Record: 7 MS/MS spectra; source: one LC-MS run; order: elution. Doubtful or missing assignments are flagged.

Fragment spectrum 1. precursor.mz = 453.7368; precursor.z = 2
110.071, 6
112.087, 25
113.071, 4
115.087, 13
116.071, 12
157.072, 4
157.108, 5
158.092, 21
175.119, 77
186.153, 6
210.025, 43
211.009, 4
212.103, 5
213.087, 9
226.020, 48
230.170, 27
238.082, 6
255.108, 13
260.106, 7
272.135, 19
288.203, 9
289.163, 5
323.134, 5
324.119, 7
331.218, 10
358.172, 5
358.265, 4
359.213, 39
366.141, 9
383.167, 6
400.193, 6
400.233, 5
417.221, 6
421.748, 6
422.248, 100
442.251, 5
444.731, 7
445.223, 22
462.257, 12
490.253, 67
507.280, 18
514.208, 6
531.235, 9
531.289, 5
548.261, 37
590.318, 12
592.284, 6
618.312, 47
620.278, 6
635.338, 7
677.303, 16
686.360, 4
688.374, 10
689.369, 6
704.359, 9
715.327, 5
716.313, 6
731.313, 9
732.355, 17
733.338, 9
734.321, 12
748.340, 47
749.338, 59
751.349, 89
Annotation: no ion series assigned
Putative peptide: not identified

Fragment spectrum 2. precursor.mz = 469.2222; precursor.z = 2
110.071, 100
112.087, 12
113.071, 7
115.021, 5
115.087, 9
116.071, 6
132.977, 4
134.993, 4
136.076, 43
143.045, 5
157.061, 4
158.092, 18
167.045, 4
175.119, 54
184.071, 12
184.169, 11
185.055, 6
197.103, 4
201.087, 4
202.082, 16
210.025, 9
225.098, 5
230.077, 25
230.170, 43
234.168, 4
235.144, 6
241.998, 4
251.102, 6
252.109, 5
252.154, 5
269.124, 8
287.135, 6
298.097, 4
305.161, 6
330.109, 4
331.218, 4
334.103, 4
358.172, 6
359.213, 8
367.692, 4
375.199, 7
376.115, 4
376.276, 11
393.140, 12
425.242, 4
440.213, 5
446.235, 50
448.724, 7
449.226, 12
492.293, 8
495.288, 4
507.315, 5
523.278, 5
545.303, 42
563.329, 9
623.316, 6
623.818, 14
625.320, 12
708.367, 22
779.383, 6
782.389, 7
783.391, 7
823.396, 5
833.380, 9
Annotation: no ion series assigned
Putative peptide: unidentified

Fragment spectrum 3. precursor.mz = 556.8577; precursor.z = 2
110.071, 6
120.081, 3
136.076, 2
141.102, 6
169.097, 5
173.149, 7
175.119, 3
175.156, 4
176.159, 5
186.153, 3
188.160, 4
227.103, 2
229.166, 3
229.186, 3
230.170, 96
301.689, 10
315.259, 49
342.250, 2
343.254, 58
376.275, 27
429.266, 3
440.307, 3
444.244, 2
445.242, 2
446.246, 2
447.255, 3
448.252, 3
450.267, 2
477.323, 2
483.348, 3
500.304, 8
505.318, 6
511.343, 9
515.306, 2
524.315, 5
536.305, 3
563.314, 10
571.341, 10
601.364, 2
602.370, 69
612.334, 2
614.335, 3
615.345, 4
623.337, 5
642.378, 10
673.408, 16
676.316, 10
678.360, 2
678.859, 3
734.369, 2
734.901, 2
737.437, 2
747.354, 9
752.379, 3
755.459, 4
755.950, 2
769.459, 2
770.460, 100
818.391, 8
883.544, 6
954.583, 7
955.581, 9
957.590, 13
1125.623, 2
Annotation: no ion series assigned
Putative peptide: no reliable match
Seems to contain ions of: [+229.1629]-AEMDAAVESC[+57.0215]K[+229.1629], charge 3, m/z 556.95; its peaks: y1 376.275, y2 536.305, y3 623.337, b4 676.316, b5 747.354, y4 752.379, b6 818.391

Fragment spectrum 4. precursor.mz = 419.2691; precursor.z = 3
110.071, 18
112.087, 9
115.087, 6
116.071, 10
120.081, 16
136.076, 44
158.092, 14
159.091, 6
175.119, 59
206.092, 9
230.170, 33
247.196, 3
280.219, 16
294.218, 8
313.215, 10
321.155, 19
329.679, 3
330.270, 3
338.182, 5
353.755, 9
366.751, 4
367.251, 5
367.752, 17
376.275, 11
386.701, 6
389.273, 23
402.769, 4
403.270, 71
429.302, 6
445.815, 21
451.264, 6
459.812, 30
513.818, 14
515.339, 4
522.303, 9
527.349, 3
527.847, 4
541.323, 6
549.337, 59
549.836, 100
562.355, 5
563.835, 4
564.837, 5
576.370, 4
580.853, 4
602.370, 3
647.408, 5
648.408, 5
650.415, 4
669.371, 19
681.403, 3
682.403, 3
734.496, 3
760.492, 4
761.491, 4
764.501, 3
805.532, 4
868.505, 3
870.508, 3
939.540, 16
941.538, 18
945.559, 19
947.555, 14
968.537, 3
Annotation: no ion series assigned
Putative peptide: no peptide assigned

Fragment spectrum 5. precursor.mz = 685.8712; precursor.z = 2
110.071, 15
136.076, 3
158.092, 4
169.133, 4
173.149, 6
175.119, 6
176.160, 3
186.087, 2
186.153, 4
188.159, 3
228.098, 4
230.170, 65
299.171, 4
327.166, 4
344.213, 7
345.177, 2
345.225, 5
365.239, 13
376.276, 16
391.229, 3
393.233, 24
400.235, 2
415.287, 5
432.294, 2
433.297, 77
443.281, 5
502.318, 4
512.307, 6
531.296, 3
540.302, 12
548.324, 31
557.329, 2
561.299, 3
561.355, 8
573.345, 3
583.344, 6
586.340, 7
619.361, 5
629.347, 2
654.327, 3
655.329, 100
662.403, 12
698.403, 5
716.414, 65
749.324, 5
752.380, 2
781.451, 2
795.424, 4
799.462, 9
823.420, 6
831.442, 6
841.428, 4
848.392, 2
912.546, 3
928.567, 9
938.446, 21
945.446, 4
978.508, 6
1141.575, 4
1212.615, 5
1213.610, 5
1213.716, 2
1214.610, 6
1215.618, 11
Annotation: no ion series assigned
Putative peptide: unidentified

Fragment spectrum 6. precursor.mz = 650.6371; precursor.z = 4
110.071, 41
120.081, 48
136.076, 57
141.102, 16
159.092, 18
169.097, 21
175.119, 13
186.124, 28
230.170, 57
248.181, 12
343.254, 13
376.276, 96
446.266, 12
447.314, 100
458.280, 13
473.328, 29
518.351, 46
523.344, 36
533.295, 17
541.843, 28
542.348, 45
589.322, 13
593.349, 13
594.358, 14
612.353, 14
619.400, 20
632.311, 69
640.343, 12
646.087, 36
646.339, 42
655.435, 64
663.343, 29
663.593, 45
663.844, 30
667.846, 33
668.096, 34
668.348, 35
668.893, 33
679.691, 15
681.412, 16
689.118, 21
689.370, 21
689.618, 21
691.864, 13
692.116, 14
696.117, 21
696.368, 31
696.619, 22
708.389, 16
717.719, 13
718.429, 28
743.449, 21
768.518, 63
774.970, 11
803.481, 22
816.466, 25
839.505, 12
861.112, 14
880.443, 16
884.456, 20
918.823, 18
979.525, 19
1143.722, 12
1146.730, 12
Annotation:
110.071,immonium H
120.081,immonium F
230.170,cleaved tag
376.276,y1
446.266,b7+++
523.344,y2
612.353,b6++
668.893,b7++
681.412,y4
718.429,b8++
774.970,b9++
803.481,b10++
Putative peptide: [+229.1629]-K[+229.1629]IPHEC[+57.0215]LVIGALESAFK[+229.1629] (0.85)

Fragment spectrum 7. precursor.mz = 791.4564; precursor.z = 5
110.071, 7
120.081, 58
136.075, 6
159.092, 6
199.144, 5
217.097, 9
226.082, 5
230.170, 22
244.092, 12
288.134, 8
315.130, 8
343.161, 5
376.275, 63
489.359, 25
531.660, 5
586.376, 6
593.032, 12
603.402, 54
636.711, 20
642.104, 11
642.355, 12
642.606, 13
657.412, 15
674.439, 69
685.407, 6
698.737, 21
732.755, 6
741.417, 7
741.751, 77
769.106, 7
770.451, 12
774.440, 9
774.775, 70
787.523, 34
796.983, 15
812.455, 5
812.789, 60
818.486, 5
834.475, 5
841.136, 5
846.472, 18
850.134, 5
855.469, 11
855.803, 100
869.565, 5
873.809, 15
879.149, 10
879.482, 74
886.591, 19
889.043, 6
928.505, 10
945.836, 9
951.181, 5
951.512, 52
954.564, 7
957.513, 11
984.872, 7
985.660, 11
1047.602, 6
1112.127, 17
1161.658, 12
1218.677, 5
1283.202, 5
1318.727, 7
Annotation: no ion series assigned
Putative peptide: not identified

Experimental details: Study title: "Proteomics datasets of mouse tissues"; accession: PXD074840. Organism: Mus musculus. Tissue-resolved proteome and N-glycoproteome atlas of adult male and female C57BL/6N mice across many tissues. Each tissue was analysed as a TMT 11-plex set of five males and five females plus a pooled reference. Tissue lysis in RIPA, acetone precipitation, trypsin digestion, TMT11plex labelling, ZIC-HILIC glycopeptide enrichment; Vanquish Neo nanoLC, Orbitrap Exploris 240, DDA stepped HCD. The protease used was trypsin. Spectra were recorded on Orbitrap Exploris 240 using HCD fragmentation.